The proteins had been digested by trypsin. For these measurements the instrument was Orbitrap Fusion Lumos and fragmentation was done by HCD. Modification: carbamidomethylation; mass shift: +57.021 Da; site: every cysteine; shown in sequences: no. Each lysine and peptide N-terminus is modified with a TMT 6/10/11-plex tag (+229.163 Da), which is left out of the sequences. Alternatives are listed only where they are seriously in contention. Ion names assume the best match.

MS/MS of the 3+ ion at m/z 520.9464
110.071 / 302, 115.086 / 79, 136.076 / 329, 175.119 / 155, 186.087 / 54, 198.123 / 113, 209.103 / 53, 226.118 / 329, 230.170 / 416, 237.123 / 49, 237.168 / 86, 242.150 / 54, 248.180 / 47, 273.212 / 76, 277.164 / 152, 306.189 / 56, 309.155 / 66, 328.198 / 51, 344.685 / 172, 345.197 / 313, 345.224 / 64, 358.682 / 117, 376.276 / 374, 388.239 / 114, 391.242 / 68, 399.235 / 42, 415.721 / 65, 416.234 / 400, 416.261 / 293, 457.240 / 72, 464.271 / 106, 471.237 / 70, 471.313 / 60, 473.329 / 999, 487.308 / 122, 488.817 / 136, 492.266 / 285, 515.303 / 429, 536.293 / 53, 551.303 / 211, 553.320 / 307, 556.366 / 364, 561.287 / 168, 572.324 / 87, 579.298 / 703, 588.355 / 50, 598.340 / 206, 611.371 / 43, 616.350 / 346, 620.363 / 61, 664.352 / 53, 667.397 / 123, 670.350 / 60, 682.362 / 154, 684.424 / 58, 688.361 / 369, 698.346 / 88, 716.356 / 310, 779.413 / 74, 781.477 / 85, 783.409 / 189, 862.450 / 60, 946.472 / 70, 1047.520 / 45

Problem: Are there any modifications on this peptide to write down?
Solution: The answer is yes: oxidation on M7.

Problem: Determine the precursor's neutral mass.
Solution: 1559.817 Da, the result of (m/z minus 1.00728) times 3.

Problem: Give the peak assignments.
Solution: y1 (376.276), y2 (473.329), y2²⁺ (237.168), y3 (620.363), b1 (345.197), b2 (492.266), b3 (579.298), b4 (716.356), b4²⁺ (358.682), b6²⁺ (471.237), y3-CH4SO (556.366), y4-CH4SO (684.424), y5-CH4SO (781.477), b3-H2O (561.287), b4-H2O (698.346), a2 (464.271), a3 (551.303), a4 (688.361), H immonium (110.071), whole tag (230.170)

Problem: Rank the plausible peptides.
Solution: DFSHPQM(ox)PK, 99%

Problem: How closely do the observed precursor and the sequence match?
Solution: From the calculated m/z, 520.9463, an error of +0.1 ppm follows.

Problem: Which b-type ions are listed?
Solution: b1, b2, b3, b4 and b6.

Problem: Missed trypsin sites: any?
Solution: Missed sites: 0.

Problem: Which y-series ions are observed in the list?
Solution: y1, y2 and y3.